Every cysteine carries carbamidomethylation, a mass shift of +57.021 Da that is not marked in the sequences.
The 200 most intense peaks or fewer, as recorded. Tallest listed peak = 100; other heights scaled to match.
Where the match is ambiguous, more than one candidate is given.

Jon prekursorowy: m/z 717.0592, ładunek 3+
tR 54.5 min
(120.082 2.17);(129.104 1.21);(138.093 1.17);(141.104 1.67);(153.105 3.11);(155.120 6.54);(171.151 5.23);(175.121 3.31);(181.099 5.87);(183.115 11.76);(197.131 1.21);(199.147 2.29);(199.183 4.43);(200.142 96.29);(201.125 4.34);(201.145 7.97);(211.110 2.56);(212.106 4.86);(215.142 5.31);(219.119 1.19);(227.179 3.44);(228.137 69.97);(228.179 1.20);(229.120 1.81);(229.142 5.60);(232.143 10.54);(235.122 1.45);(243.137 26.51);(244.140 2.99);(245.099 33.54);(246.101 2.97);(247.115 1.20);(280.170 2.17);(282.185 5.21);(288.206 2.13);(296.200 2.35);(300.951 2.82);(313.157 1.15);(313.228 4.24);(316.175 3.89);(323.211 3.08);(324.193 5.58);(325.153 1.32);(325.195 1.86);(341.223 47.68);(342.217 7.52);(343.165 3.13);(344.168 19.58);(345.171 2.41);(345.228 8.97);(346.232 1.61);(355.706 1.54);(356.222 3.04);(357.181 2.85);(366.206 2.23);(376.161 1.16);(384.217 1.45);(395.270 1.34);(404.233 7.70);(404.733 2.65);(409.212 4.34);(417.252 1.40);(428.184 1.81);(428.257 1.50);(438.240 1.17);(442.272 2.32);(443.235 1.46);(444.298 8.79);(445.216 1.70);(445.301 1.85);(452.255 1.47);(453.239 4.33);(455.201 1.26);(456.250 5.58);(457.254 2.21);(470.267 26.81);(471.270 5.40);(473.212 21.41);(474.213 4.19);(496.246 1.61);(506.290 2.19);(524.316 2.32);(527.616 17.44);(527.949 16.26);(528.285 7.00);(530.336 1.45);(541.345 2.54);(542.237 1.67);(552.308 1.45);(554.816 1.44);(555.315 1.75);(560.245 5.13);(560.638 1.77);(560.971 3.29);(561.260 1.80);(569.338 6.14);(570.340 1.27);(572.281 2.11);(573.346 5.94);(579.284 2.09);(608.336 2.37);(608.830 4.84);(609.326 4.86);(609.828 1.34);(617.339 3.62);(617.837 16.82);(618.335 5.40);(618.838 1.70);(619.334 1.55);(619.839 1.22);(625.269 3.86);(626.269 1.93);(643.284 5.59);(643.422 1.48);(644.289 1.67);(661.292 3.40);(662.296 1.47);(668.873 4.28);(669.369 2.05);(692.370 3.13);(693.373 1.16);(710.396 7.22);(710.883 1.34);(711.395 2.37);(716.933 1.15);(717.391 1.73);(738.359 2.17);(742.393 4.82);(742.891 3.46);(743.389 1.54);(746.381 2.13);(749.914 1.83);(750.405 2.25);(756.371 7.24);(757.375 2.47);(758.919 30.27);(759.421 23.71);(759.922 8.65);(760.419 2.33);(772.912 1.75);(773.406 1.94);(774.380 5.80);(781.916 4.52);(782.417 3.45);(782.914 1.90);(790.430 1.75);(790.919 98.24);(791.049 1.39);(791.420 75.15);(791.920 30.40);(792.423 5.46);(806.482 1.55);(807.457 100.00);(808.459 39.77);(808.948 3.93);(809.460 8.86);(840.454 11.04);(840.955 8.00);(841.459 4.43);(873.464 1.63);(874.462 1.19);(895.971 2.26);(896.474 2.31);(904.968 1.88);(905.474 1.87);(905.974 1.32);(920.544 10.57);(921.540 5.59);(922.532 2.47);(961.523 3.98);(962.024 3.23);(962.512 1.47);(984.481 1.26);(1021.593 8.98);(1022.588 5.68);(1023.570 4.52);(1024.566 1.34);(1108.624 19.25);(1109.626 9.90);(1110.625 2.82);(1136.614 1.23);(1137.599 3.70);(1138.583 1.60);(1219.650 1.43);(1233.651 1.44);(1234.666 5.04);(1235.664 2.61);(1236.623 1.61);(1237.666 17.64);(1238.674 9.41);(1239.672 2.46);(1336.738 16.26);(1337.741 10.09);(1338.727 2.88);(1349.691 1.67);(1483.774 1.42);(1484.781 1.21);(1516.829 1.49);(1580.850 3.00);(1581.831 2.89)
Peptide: NLIEVPM(ox)VESTIPHEVIGR (secure, 99%)
Modifications: oxidation on M7
Matched intensity: 78%
Bonds covered: 17 of 18
Protein match: Small ribosomal subunit protein uS5 (rpsE, A0AAW9JV27)
Order not shown by the fragments: N1-L2
Peaks accounted for:
175.121: y1
232.143: y2
345.228: y3
444.298: y4
573.346: y5
710.396: y6
355.706: y6++
807.457: y7
404.233: y7++
920.544: y8
1021.593: y9
1108.624: y10
554.816: y10++
1237.666: y11
1336.738: y12
668.873: y12++
1483.774: y13
742.393: y13++
790.919: y14++
840.454: y15++
904.968: y16++
961.523: y17++
228.137: b2
341.223: b3
470.267: b4
569.338: b5
790.430: y7-NH3
1219.650: y11-H2O
1516.829: y14-CH4SO
758.919: y14-CH4SO++
781.916: y14-H2O++
808.459: y15-CH4SO++
895.971: y16-H2O++
211.110: b2-NH3
323.211: b3-H2O
324.193: b3-NH3
452.255: b4-H2O
453.239: b4-NH3
552.308: b5-NH3
200.142: a2
313.228: a3
442.272: a4
541.345: a5
197.131: int VP
199.183: int LI-CO
201.125: int EV-CO
215.142: int TI
219.119: int M(ox)V-CO
227.179: int LI
229.120: int EV
235.122: int PH
243.137: int IE
245.099: int PM(ox)
247.115: int M(ox)V
344.168: int VPM(ox)
356.222: int LIE
376.161: int M(ox)VE
443.235: int VPM(ox)V
473.212: int EVPM(ox)
560.245: int PM(ox)VES
661.292: int PM(ox)VEST
201.145: a2 isotope
229.142: b2 isotope
244.140: int IE isotope
246.101: int PM(ox) isotope
325.195: b3-NH3 isotope
345.171: int VPM(ox) isotope
346.232: y3 isotope
404.733: y7++ isotope
445.301: y4 isotope
471.270: b4 isotope
474.213: int EVPM(ox) isotope
555.315: y10++ isotope
570.340: b5 isotope
662.296: int PM(ox)VEST isotope
669.369: y12++ isotope
711.395: y6 isotope
742.891: y13++ isotope
743.389: y13++ 2nd isotope
759.421: y14-CH4SO++ isotope
759.922: y14-CH4SO++ 2nd isotope
760.419: y14-CH4SO++ 3rd isotope
782.417: y14-H2O++ isotope
782.914: y14-H2O++ 2nd isotope
791.420: y14++ isotope
791.920: y14++ 2nd isotope
792.423: y14++ 3rd isotope
840.955: y15++ isotope
841.459: y15++ 2nd isotope
896.474: y16-H2O++ isotope
905.474: y16++ isotope
905.974: y16++ 2nd isotope
921.540: y8 isotope
962.024: y17++ isotope
1022.588: y9 isotope
1109.626: y10 isotope
1110.625: y10 2nd isotope
1238.674: y11 isotope
1239.672: y11 2nd isotope
1337.741: y12 isotope
1484.781: y13 isotope
Probable co-eluting peptide: VVPNTDYLIELR, charge 2, m/z 716.41; its peaks: b2 199.147, y2 288.206, b3 296.200, y3 417.252, y4 530.336, y5 643.422, y6 806.482, y9 1136.614

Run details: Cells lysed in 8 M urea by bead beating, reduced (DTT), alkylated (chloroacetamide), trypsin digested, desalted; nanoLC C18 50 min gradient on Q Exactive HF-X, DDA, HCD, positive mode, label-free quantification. Sample details: material: bacterial cells; medium: meat simulation medium; time: exponential growth phase. Enzymatic digestion was performed using trypsin. For these measurements the instrument was Q Exactive HF-X and fragmentation was done by HCD.